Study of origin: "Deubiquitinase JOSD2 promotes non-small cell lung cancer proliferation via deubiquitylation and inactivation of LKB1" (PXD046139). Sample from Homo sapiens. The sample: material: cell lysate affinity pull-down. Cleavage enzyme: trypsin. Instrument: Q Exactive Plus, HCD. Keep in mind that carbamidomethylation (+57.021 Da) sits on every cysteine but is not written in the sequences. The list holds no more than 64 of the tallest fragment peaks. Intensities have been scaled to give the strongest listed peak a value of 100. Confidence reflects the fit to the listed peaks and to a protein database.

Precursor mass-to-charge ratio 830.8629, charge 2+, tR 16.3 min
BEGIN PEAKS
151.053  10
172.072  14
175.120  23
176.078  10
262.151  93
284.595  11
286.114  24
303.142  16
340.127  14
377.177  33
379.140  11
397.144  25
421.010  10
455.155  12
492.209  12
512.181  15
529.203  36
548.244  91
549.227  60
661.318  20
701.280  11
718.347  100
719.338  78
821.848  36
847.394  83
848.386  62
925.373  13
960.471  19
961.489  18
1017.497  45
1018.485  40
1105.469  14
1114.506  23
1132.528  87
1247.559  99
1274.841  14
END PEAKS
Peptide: GGGGGQDN[Deamidated]GLEGLGNDSR [0.80]; GGGGGQDNGLEGLGN[Deamidated]DSR [0.10]
Positional isomers that this scan does not fully resolve.
Source protein: U1 small nuclear ribonucleoprotein 70 kDa (SNRNP70, P08621) | Protein positions: 394-411 | Precursor neutral mass: 1659.711 Da
Matched peaks for the first candidate: y7 (718.347); y12 (1247.559); y2 (262.151); y5 (548.244); y11 (1132.528); y8 (847.394); y10 (1017.497); b7 (529.203); prec-H2O^2+ (821.848); y3 (377.177); b6-NH3 (397.144); b5 (286.114); y1 (175.120); y11-H2O (1114.506); y6 (661.318); y9 (960.471); b7-NH3 (512.181); b3 (172.072); b11-H2O (925.373)